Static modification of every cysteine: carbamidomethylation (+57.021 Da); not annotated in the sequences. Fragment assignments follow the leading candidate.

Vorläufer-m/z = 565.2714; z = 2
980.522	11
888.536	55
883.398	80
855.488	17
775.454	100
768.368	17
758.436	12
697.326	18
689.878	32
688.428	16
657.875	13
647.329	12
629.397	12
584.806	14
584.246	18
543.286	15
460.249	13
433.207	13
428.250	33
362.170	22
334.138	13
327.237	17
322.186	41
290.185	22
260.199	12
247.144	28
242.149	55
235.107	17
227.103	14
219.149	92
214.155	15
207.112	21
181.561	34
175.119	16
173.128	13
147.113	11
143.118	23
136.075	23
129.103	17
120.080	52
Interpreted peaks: 175.119 (y1); 322.186 (y2); 584.246 (y4); 697.326 (y5); 768.368 (y6); 883.398 (y7); 247.144 (b2); 362.170 (b3); 433.207 (b4); 219.149 (a2); 334.138 (int FDA); 120.080 (Imm-F)
Proposed peptides: {"VFDAIM(ox)N(deam)FR": 0.99}
Elemental formula: C51H76N12O15S
Monoisotopic mass: 1128.5274 Da
Mass error: +0.8 ppm
Bond coverage: 6 of 8
Source protein: Elongation factor 2 (Eef2, P58252)
Observed mass: 1128.528 Da
Order taken from the database: V1-F2, M6-N7

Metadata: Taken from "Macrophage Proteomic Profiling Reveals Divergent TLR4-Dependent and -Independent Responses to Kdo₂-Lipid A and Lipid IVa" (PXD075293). Derived from Mus musculus. Immortalized mouse bone-marrow-derived macrophages were stimulated with hexa-acylated Kdo2-lipid A or tetra-acylated lipid IVa extracellularly, by transfection, or by Pam3CSK4 priming followed by transfection (non-canonical inflammasome stimulation), and profiled by label-free proteomics. These runs are a pilot comparing acyloxyacyl hydrolase (AOAH) knockout and wild-type macrophages under double stimulation with Kdo2-lipid A. The sample: strain: immortalized bone-marrow-derived macrophages (iBMDM); material: cells; genotype: wild type; treatment: Pam3CSK4 priming then transfected Kdo2-lipid A (double stimulation); time: 6 h priming then 24 h transfection. The proteins underwent trypsin digestion. Instrument: LTQ Orbitrap Elite, HCD.